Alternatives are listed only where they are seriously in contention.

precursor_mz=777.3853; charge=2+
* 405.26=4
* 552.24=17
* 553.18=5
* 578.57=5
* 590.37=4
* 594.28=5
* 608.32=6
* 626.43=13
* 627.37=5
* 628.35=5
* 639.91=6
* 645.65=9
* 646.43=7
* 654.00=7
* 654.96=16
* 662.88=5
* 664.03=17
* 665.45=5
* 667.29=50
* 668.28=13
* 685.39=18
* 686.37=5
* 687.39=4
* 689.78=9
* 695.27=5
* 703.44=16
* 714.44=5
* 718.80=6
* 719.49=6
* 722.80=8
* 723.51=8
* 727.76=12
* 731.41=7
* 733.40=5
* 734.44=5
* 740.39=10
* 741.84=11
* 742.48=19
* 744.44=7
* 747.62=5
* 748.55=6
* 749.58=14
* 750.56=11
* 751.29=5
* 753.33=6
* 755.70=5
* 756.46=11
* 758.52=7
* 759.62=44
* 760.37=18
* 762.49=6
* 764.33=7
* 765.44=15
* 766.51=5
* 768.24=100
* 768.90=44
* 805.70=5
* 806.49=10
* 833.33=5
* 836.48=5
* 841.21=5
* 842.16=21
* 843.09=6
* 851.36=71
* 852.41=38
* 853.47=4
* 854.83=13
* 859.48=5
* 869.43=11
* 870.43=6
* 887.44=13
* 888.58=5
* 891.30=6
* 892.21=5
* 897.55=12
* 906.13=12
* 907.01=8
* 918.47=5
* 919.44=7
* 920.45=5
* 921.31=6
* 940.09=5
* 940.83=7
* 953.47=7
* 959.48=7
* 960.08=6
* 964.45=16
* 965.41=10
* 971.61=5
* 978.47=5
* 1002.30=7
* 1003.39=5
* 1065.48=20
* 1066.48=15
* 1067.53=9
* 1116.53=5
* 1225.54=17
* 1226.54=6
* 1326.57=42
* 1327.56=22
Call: VQTC[+57.0215]TIALDFNSGK
Reliability: very strong
Precursor error: +0.3 ppm; Bonds covered: 9 of 13; Organism: Magallana gigas; Precursor neutral mass: 1552.756 Da; Order not fixed by the main ion series: A7-L8, N11-K14
Explained peaks: {"y_4": 405.26, "y_5 +F": 552.24, "y_6 +D": 667.29, "y_8 +AL": 851.36, "y_9 +I": 964.45, "y_10 +T": 1065.48, "y_11 +C[+57.0215]": 1225.54, "y_12 +T": 1326.57, "y_12++": 664.03, "y_13++ +Q": 727.76, "b_6": 703.44, "b_8 +AL": 887.44, "y_8-H2O": 833.33, "y_12-H2O++": 654.96, "b_6-H2O": 685.39, "b_8-H2O": 869.43, "parent-H2O++": 768.24, "y_5 13C": 553.18, "y_6 13C": 668.28, "y_8 13C": 852.41, "b_8 13C": 888.58, "y_9 13C": 965.41, "y_10 13C": 1066.48, "y_11 13C": 1226.54, "y_12 13C": 1327.56}

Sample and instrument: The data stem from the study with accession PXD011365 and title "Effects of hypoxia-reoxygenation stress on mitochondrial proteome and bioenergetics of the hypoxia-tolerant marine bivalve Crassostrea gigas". The specimen is from Magallana gigas. The protein sample was treated with trypsin for digestion. The fragment scans are low resolution (about ±0.5 m/z).